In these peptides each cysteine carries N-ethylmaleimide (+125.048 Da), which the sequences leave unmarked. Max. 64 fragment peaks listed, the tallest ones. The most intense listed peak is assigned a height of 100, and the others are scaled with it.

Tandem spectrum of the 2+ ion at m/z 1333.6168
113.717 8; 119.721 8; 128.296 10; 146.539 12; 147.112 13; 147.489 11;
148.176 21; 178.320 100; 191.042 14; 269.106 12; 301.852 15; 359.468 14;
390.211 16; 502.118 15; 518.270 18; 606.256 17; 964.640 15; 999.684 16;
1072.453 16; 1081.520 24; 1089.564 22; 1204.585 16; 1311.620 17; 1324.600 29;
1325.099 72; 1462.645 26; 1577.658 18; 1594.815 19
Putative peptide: CYITSQNHGYAVDTQTLQQGWK
ID confidence: 0.90
Alternatives: -
PTMs: only the fixed ones
Calculated monoisotopic mass: 2665.2231 Da
Precursor mass error: -1.5 ppm
Explained intensity: 48%
Measured neutral mass: 2665.219 Da
Order taken from the database: C1-I3, S5-H8, G9-V12, T14-Q18, G20-W21
Annotated peaks: 147.112 (y1), 390.211 (y3), 518.270 (y4), 606.256 (b4), 1072.453 (b8), 1081.520 (y19++), 1089.564 (y9), 1204.585 (y10), 1324.600 (precursor-H2O++), 1325.099 (precursor-NH3++), 1462.645 (b12), 1577.658 (b13)

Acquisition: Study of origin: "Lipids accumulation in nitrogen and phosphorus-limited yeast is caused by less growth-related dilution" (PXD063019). Organisms in this study: Yarrowia lipolytica and Rhodotorula toruloides. Sample details: strain: IFO0880; material: cells; method: label-free data-dependent acquisition, Orbitrap Fusion Lumos. The digesting enzyme was trypsin. Fragmentation: HCD.